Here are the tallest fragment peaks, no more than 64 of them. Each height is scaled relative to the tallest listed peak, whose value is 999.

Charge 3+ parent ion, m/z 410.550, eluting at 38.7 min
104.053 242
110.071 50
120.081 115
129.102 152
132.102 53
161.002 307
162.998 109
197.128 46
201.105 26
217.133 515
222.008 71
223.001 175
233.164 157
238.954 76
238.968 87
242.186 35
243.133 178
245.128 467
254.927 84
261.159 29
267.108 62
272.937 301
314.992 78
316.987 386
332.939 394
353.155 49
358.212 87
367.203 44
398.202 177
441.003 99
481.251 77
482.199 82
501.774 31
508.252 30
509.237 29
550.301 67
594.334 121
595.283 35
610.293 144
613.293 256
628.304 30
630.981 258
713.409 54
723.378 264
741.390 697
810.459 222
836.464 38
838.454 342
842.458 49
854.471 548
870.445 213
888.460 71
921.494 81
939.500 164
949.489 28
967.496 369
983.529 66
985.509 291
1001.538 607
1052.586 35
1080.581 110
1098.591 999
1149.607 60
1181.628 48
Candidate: MPFIKSQHEL (secure, 99%)
Modifications: none
Chemical formula: C56H88N14O15S
Calculated monoisotopic mass: 1228.6274 Da
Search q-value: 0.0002
Species: Homo sapiens
Measured neutral mass: 1228.628 Da
Residues whose order the peaks leave open: S6-Q7, H8-E9
Fragment assignments: 132.102: y1, 398.202: y3, 613.293: y5, 741.390: y6, 854.471: y7, 1001.538: y8, 1098.591: y9, 243.133: y2-H2O, 508.252: y4-H2O, 509.237: y4-NH3, 595.283: y5-H2O, 723.378: y6-H2O, 836.464: y7-H2O, 983.529: y8-H2O, 1080.581: y9-H2O, 201.105: a2, 217.133: internal-PF-CO, 233.164: internal-FI-CO, 242.186: internal-IK, 245.128: internal-PF, 261.159: internal-FI, 267.108: internal-HE, 353.155: internal-SQH, 358.212: internal-PFI, 481.251: internal-KSQH, 482.199: internal-SQHE, 104.053: M immonium, 110.071: H immonium, 120.081: F immonium

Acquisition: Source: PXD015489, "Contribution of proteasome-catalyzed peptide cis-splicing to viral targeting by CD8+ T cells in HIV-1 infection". The specimen is from Homo sapiens. Recorded for this sample: strain: C8166; material: T cell line cells; treatment: HIV-1 IIIB infection; extract: HLA class I-bound peptides (W6/32 immunoprecipitation). Protease digestion: not performed. MS/MS acquired on Orbitrap Fusion Lumos.